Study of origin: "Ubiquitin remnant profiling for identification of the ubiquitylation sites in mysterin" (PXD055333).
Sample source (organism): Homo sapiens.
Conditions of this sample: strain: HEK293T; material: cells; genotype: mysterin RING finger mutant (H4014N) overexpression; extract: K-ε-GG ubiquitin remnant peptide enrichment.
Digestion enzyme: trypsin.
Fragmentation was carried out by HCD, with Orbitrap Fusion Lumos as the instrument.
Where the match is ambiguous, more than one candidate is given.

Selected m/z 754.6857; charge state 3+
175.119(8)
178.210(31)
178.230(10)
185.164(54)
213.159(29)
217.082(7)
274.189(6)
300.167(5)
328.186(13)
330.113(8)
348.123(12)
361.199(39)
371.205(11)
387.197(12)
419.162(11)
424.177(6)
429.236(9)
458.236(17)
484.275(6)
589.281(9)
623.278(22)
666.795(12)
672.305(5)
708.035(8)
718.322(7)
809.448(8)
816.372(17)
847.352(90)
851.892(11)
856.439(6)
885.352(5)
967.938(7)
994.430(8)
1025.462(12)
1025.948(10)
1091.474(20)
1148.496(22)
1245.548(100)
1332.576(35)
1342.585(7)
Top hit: LVDTMAGK[GG]SPGPFPNC[Carbamidomethyl]DWR
Confidence in the match: 99%
PTMs: a diglycine remnant of ubiquitin on K8 and carbamidomethylation on C16
Precursor mass error: -0.2 ppm
From protein: Mediator of RNA polymerase II transcription subunit 23 (MED23, Q9ULK4)
Organism: Homo sapiens
Observed mass: 2261.035 Da
Order not shown by the fragments: L1-V2, G7-K8, P14-D17
Explained peaks: y(1) (175.12), a(2) (185.16), b(2) (213.16), DT internal (217.08), GK[GG] internal (300.17), b(3) (328.19), DTM-H2O internal (330.11), DTM internal (348.12), y(2) (361.20), AGK[GG] internal (371.21), GK[GG]S internal (387.20), DTMA internal (419.16), y(6)^2 (424.18), b(4) (429.24), AGK[GG]S internal (458.24), y(10)^2 (623.28), y(11)^2 (666.80), y(13)^2 (816.37), y(6) (847.35), y(14)^2 (851.89), y(16)^2 (967.94), y(7) (994.43), y(17)^2 (1025.46), y(8) (1091.47), y(9) (1148.50), y(10) (1245.55), y(11) (1332.58)